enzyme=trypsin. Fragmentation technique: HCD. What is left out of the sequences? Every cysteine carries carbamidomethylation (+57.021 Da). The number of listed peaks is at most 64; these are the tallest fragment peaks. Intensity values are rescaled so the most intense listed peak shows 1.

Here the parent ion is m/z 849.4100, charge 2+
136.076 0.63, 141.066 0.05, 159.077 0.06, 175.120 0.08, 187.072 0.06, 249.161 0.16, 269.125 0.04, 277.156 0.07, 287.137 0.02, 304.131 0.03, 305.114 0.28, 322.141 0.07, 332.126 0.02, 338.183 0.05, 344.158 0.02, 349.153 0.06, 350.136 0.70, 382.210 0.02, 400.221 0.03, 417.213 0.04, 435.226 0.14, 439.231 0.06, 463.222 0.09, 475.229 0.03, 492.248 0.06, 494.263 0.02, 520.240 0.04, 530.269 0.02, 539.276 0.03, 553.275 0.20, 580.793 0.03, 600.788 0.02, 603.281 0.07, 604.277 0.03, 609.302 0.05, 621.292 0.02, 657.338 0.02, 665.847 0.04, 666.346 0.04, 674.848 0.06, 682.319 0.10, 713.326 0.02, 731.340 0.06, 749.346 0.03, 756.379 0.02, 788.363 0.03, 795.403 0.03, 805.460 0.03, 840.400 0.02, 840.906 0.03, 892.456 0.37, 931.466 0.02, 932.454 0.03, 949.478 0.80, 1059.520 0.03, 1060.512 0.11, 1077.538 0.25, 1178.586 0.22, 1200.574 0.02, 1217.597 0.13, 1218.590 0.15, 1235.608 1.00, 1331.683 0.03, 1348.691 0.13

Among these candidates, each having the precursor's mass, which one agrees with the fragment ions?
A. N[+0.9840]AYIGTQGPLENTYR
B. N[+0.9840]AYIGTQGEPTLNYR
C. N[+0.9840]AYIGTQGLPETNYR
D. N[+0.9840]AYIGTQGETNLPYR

Result: A, N[+0.9840]AYIGTQGPLENTYR. Number of matched b and y ions: 21 for A, 18 for B, 19 for C and 17 for D.

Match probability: 99%
Peaks accounted for:
1235.61  y11+
949.48  y8+
350.14  b3+
136.08  imm Y
892.46  y7+
1077.54  y9+
1178.59  y10+
553.28  y4+
249.16  int. YI-CO
1218.59  y11-NH3+
435.23  a4+
1217.60  y11-H2O+
1348.69  y12+
1060.51  y9-NH3+
682.32  y5+
463.22  b4+
175.12  y1+
277.16  int. YI
603.28  b6-H2O+
322.14  a3+
187.07  b2+
492.25  a5+
159.08  a2+
674.85  y12++
439.23  y3+
731.34  b7-H2O+
338.18  y2+
609.30  y11-H2O++
666.35  y12-H2O++ 13C
520.24  b5+
665.85  y12-H2O++
269.13  int. GTQ-H2O
932.45  y8-NH3+
1059.52  y9-H2O+
840.91  parent-NH3++
539.28  y9++
580.79  y10-H2O++
400.22  int. IGTQ
749.35  b7+
788.36  b8-H2O+
795.40  y6+
621.29  b6+
332.13  b3-H2O+
931.47  y8-H2O+
344.16  int. GTQG
530.27  y9-H2O++
756.38  y13++
287.14  int. GTQ